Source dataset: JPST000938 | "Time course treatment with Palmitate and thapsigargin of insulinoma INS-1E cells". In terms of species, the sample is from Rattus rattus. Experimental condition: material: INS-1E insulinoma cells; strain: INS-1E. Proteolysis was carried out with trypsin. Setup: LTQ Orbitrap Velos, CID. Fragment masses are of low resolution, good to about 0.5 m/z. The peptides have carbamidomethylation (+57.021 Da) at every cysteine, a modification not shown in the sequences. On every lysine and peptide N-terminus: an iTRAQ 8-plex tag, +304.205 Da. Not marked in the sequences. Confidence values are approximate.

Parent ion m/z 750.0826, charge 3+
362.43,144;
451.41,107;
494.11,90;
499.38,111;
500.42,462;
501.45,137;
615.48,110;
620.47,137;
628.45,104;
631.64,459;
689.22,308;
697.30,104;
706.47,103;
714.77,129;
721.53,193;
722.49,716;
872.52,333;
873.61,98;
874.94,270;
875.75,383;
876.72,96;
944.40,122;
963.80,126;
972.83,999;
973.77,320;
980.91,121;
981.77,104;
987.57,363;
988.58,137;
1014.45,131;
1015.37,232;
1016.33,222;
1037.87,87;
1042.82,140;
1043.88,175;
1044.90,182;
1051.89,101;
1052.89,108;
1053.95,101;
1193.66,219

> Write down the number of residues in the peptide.
Its length is 14 residues.

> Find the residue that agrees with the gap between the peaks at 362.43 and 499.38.
A residue mass of 137.06, that of histidine (H), matches the observed gap of 136.95.

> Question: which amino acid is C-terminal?
The residue is arginine (R).

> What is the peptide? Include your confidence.
GHEEDDITKDIVLR (confidence 0.99)

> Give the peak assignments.
362.43 b1 | 499.38 b2 | 500.42 y4 | 501.45 y4 isotope | 615.48 y5 | 628.45 b3 | 631.64 y8^2+ | 689.22 y9^2+ | 872.52 b5 | 873.61 b5 isotope | 874.94 b10^2+ | 875.75 y12^2+ | 944.40 y13^2+ | 987.57 b6 | 988.58 b6 isotope | 1037.87 b13^2+

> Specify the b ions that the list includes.
b1, b2, b3, b5, b6, b10 and b13.